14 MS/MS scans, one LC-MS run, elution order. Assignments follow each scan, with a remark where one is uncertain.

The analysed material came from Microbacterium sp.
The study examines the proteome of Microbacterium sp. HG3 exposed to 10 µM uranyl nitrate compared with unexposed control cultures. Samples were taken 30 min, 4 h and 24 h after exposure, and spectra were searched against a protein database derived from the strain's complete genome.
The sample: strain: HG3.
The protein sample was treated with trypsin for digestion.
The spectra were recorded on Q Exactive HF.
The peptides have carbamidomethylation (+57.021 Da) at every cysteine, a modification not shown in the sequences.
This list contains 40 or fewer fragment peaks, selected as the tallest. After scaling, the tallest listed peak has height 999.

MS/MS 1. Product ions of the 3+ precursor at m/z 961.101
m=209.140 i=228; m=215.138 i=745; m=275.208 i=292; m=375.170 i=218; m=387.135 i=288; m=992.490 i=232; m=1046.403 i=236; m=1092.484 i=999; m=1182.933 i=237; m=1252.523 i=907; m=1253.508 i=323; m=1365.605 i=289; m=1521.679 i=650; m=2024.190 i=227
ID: TICPECQTQAAVGVICPECMNADKK selected as M+1 (90%)
Chemical formula: C116H194N34O41S5
Backbone bonds with an ion: 7 of 24
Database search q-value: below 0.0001
Marked peaks: 1092.484 = y9; 1252.523 = y10; 215.138 = b2; 1521.679 = y13; 275.208 = y2; 1365.605 = y11; 387.135 = CPE internal; 375.170 = b3

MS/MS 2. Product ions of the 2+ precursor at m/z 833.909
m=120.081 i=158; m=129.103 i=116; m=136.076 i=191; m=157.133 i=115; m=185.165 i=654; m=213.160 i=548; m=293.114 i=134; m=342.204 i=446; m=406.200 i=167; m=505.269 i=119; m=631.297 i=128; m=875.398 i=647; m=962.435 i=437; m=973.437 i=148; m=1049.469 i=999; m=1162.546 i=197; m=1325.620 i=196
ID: VLEYLSSPEW(ox)ANSR (40%); or none of these (60%)
Marked peaks: 1049.469 = y9; 185.165 = a2; 875.398 = y7; 213.160 = b2; 342.204 = b3; 962.435 = y8; 1162.546 = y10; 1325.620 = y11; 136.076 = immonium Y; 406.200 = LEY internal; 293.114 = EY internal; 631.297 = y5-H2O; 505.269 = b4

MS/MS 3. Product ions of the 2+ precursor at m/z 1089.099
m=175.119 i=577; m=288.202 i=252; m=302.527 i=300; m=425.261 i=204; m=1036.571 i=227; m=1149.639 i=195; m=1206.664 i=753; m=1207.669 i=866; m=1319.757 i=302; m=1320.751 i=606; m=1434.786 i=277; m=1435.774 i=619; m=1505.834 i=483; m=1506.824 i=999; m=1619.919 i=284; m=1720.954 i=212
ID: IASGQTLADLGLQQQNLHLR selected as M+1 (90%)
Chemical formula: C93H158N30O30
Backbone bonds with an ion: 9 of 19
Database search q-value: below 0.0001
Marked peaks: 1207.669 = y10 isotope; 1206.664 = y10; 1320.751 = y11 isotope; 175.119 = y1; 1505.834 = y13; 1319.757 = y11; 1434.786 = y12; 288.202 = y2; 1036.571 = y8; 425.261 = y3; 1149.639 = y9

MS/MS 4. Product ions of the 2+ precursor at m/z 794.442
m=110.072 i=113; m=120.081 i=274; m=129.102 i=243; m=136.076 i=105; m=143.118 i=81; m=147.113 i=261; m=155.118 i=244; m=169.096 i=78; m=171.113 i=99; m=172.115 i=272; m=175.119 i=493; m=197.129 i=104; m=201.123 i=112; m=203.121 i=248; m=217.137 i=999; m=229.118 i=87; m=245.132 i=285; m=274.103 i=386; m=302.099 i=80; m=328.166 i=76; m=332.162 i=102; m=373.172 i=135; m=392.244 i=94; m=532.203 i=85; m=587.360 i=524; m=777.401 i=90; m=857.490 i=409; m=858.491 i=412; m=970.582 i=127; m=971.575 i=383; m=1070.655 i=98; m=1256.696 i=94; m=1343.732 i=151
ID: MISGEVLGNVPVMLK selected as M+1 (90%)
Chemical formula: C70H123N17O20S2
Backbone bonds with an ion: 6 of 14
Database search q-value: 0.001
Marked peaks: 217.137 = a2; 587.360 = y5; 858.491 = y8 isotope; 857.490 = y8; 274.103 = SGE internal; 245.132 = b2; 147.113 = y1; 129.102 = y1-H2O; 373.172 = SGEV internal; 970.582 = y9; 332.162 = b3; 328.166 = PVM internal

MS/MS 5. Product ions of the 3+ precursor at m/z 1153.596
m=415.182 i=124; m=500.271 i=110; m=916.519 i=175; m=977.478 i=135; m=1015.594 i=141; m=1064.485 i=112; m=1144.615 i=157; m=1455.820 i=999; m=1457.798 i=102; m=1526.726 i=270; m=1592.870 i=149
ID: LGEDIPTNHSPFFAPEIHPTIEVGVTALSAAAR selected as M+1 (90%)
Chemical formula: C156H241N41O48
Backbone bonds with an ion: 9 of 32
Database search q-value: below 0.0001
Marked peaks: 1455.820 = y15; 1526.726 = b14; 916.519 = y10; 1144.615 = y12; 1592.870 = y16; 1015.594 = y11; 977.478 = b9; 415.182 = b4; 1064.485 = b10

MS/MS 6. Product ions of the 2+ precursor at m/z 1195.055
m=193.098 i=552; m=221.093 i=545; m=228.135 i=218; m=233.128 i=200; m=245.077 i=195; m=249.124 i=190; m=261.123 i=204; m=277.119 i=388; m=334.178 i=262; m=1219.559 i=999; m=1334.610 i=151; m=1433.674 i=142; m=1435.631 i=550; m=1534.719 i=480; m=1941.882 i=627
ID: GYINPYFVTDPERQEAVFED (45%); or GYLNPYFVTDPERQEAVFED (45%)
Marked peaks (top candidate): 1219.559 = y10; 1941.882 = y16; 193.098 = a2; 1435.631 = y12; 221.093 = b2; 1534.719 = y13; 277.119 = FE internal; 334.178 = b3; 228.135 = IN internal; 261.123 = PY internal; 233.128 = PY-CO internal; 245.077 = y2-H2O; 249.124 = FE-CO internal; 1334.610 = y11

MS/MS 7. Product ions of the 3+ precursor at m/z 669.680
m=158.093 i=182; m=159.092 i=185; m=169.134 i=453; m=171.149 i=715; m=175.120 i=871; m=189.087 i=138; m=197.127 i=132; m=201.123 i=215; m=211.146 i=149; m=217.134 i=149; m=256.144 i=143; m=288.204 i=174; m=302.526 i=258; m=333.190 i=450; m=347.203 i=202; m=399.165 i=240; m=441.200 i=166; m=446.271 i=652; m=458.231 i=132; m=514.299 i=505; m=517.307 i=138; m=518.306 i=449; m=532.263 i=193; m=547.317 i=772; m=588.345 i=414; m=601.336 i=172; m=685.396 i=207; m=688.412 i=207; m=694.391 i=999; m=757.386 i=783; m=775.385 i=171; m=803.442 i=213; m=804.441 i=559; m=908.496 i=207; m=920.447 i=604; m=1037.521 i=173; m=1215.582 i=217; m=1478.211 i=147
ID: SVRDLADYPWDAVVPFR selected as M+1 (90%)
Chemical formula: C93H136N24O26
Backbone bonds with an ion: 7 of 16
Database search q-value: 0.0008
Marked peaks: 175.120 = y1; 757.386 = b7; 920.447 = b8; 804.441 = y7 isotope; 518.306 = y4; 399.165 = PWD internal; 803.442 = y7; 688.412 = y6; 159.092 = immonium W; 158.093 = y1-NH3; 458.231 = b4

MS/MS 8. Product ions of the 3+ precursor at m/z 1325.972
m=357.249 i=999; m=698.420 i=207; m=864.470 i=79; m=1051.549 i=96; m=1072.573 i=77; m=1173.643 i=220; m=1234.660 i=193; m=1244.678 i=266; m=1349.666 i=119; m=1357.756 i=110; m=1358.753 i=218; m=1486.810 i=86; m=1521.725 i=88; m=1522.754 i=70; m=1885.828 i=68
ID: VAEPDRPVWAIDGDGCFQMTNQELATCTINNIPIK selected as M+2 (85%); or none of these (15%)
Chemical formula: C171H269N47O56S3
Backbone bonds with an ion: 12 of 34
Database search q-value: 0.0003
Marked peaks: 357.249 = y3; 1244.678 = y11; 1173.643 = y10; 1358.753 = y12 isotope; 698.420 = y6; 1234.660 = b11; 1349.666 = b12; 1357.756 = y12; 1521.725 = b14; 1486.810 = y13; 864.470 = b8; 1072.573 = y9; 1885.828 = b17

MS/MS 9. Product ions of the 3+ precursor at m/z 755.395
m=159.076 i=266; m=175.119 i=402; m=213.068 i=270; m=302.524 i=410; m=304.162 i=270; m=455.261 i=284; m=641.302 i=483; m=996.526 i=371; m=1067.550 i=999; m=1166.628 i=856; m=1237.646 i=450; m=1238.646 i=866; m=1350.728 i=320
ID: AGTQDVAGAAALAVALELAEHER selected as M+1 (90%)
Chemical formula: C96H159N29O34
Backbone bonds with an ion: 8 of 22
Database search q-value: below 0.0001
Marked peaks: 1067.550 = y9; 1238.646 = y11 isotope; 1166.628 = y10; 641.302 = y5; 1237.646 = y11; 175.119 = y1; 996.526 = y8; 1350.728 = y12; 304.162 = y2; 159.076 = GT internal

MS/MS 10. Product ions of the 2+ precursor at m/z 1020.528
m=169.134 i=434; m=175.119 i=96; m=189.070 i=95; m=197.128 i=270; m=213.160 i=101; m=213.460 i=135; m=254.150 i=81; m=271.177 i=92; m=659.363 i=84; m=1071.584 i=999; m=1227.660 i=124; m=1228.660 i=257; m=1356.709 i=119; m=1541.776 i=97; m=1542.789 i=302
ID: MGLPVGQ(deam)EGVPAIMWLNAR (55%); or MGLPVGQEGVPAIMWLNAR selected as M+1 (35%)
Marked peaks (top candidate): 1071.584 = y9; 169.134 = PV-CO internal; 1542.789 = y14; 197.128 = PV internal; 1227.660 = y11; 1356.709 = y12; 175.119 = y1; 189.070 = b2; 659.363 = y5; 254.150 = PVG internal

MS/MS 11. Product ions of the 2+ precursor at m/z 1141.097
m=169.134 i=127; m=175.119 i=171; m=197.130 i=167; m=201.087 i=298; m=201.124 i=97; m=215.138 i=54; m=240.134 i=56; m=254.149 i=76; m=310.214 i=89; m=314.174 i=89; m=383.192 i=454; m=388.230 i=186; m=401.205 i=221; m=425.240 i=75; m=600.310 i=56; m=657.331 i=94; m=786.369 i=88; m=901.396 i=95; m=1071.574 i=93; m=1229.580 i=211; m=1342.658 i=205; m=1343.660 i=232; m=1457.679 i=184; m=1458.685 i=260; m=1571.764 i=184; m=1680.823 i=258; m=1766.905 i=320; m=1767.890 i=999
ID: AELSLPVLDLSQLDEGPDAAAR selected as M+1 (99%)
Chemical formula: C98H162N26O36
Backbone bonds with an ion: 13 of 21
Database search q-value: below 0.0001
Marked peaks: 383.192 = b4-H2O; 1766.905 = y17; 201.087 = b2; 1458.685 = y14 isotope; 1343.660 = y13 isotope; 401.205 = b4; 1229.580 = y12; 1342.658 = y13; 388.230 = y4; 1457.679 = y14; 175.119 = y1; 197.130 = PV internal; 169.134 = PV-CO internal; 201.124 = LS internal; 901.396 = y9; 657.331 = y7; 310.214 = LPV internal; 314.174 = b3; 786.369 = y8; 425.240 = PVLD internal; 600.310 = y6

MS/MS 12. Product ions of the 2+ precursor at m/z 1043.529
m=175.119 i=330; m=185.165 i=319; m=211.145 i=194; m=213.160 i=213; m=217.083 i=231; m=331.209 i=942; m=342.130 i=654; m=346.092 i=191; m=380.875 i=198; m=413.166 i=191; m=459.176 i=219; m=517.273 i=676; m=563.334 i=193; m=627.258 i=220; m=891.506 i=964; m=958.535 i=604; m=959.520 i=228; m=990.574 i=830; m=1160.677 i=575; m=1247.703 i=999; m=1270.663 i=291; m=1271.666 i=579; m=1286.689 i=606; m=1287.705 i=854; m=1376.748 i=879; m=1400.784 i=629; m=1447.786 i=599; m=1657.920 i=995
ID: DASPEDALTQVQTLVADGVR selected as M+1 (65%); or DASPEDALTQ(deam)VQTLVADGVR (15%); or DASPEDALTQVQ(deam)TLVADGVR (5%)
Marked peaks (top candidate): 331.209 = y3; 517.273 = y5; 342.130 = PED internal; 1286.689 = y12; 958.535 = y9; 175.119 = y1; 413.166 = PEDA internal

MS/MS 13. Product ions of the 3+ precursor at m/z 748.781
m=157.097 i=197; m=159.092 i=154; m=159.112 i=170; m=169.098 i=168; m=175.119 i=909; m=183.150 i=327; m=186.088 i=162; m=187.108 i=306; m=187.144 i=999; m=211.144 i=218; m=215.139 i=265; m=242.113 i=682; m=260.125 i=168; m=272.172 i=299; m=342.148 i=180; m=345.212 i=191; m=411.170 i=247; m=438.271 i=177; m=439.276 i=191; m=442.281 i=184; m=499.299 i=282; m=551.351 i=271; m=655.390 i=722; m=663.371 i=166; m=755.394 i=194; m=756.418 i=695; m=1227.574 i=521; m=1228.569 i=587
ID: APVAVIPTGSIALDVALGVGGLPR selected as M+1 (90%)
Chemical formula: C102H175N27O29
Backbone bonds with an ion: 8 of 23
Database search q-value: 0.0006
Marked peaks: 175.119 = y1; 655.390 = y7; 272.172 = y2; 499.299 = y5; 551.351 = b6; 442.281 = y4; 438.271 = b5; 169.098 = b2

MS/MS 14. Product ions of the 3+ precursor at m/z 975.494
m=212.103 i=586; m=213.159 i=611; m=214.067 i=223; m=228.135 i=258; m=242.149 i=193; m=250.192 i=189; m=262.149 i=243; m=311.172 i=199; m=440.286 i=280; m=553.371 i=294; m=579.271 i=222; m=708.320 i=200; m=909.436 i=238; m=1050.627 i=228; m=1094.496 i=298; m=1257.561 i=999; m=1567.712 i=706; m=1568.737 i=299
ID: VIINLPATVEM(ox)ASPNVYADSIEWMSR selected as M+2 (90%)
Chemical formula: C129H204N32O41S2
Backbone bonds with an ion: 10 of 25
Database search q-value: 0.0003
Marked peaks: 1257.561 = y10; 1567.712 = y13; 213.159 = b2; 212.103 = PN internal; 1094.496 = y9; 553.371 = b5; 440.286 = b4; 228.135 = IN internal; 262.149 = y2; 1050.627 = b10; 579.271 = y4; 708.320 = y5; 311.172 = PNV internal